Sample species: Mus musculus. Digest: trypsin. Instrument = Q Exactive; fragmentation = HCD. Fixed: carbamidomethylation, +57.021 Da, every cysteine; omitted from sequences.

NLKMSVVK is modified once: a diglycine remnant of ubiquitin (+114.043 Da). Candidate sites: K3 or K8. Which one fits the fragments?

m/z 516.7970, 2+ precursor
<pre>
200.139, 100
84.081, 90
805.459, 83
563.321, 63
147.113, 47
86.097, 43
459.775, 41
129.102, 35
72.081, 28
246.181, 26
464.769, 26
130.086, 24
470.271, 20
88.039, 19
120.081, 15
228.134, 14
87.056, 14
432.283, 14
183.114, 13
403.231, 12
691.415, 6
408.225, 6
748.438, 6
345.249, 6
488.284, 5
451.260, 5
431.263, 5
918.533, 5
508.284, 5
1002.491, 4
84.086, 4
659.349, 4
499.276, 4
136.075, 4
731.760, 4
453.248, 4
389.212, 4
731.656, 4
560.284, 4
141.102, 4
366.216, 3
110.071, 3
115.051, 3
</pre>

Localized to K3: NLK(gg)MSVVK. With the modification on K3 there is a fit to y1 at 147.113, y2 at 246.181 and y5 at 563.321; with it on K8 there is not.

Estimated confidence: confident, 99%
Assignments:
147.113 → y1
246.181 → y2
345.249 → y3
432.283 → y4
563.321 → y5
805.459 → y6
403.231 → y6(2+)
459.775 → y7(2+)
228.134 → b2
470.271 → b3
129.102 → y1-H2O
130.086 → y1-NH3
451.260 → y7-NH3(2+)
453.248 → b3-NH3
87.056 → a1
200.139 → a2
508.284 → parent-NH3(2+)
560.284 → internal K(gg)MSV
72.081 → imm. V
84.081 → imm. K-NH3
86.097 → imm. L/I